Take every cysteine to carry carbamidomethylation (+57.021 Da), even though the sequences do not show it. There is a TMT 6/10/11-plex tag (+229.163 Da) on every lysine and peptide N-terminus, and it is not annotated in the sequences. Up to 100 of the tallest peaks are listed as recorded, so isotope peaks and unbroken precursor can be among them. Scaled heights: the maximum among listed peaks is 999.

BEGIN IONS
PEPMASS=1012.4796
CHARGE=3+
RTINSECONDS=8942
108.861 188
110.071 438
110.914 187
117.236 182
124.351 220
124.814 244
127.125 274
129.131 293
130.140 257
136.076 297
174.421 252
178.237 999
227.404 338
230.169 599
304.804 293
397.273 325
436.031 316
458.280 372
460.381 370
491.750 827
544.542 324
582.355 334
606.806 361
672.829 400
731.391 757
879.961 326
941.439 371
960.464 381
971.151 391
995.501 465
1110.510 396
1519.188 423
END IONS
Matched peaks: 995.501 y8+, 458.280 b2+ +LD, 731.391 b4+ +WS, 491.750 b6++ +HN, 672.829 b9++ +FTN, 606.806 b8-H2O++, 110.071 imm(H), 136.076 imm(Y), 230.169 intact tag, 127.125 reporter ion, 129.131 reporter ion, 130.140 reporter ion
Suggested sequence: LDWSHNFTNM[+15.9949]LGYTDAQFTELMR
Estimated confidence: high
PTMs: oxidation on M10 | Theoretical neutral mass: 3034.4156 Da | Mass error: +0.4 ppm | Share of listed intensity explained: 44% | Bonds covered: 5 of 22 | Source protein: Citrate synthase (CS, A0ABI7ZYG6) | Observed mass: 3034.417 Da

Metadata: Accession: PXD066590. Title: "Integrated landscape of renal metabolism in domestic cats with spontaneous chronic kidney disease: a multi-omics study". Sampled organism(s): Felis catus. Conditions of this sample: material: kidney medulla. Proteins were subjected to digestion with trypsin. The mass spectrometer used for acquisition was Orbitrap Fusion Lumos.